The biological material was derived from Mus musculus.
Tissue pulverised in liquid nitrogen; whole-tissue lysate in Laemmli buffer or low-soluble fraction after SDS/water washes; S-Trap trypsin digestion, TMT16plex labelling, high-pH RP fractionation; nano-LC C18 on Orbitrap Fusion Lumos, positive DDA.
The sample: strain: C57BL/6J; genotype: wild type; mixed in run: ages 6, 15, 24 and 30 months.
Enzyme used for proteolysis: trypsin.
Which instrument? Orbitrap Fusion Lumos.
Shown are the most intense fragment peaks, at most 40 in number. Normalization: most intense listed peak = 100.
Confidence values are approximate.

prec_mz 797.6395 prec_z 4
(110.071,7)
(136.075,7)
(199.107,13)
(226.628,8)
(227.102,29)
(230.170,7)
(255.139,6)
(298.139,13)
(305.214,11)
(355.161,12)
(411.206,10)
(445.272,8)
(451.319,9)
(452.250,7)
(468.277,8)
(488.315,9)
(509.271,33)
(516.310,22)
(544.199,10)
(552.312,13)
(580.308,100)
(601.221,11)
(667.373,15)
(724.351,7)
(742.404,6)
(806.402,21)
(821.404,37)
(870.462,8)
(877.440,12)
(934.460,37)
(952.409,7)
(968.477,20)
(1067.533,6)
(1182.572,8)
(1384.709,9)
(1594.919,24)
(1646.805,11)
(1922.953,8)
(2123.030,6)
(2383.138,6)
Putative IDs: {"[+304.2071]-M[+15.9949]GAPEAGMAEYLFDK[+304.2071]HTLGHGDES": "99%"}
Formula: C126[13C]14H213N31[15N]4O45S2 | Precursor mass error: +1.3 ppm | Intensity explained: 71% | Bonds covered: 13 of 23 | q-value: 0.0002 | Source protein: Ferritin heavy chain (Fth1, P09528)
Annotation: 110.07 = imm(H) | 136.08 = imm(Y) | 199.11 = int PE-CO | 227.10 = int PE | 298.14 = int APE | 305.21 = cleaved tag | 355.16 = int GAPE | 445.27 = b2-CH4SO | 452.25 = b1 | 509.27 = b2 | 516.31 = b3-CH4SO | 544.20 = y5 | 552.31 = a3 | 580.31 = b3 | 601.22 = y6 | 742.40 = b5-CH4SO | 806.40 = b5 | 870.46 = b7-CH4SO | 877.44 = b6 | 934.46 = b7 | 952.41 = y9 | 1182.57 = y19-H2O++ | 1384.71 = y10 | 1646.81 = y12 | 1922.95 = y14 | 2123.03 = y16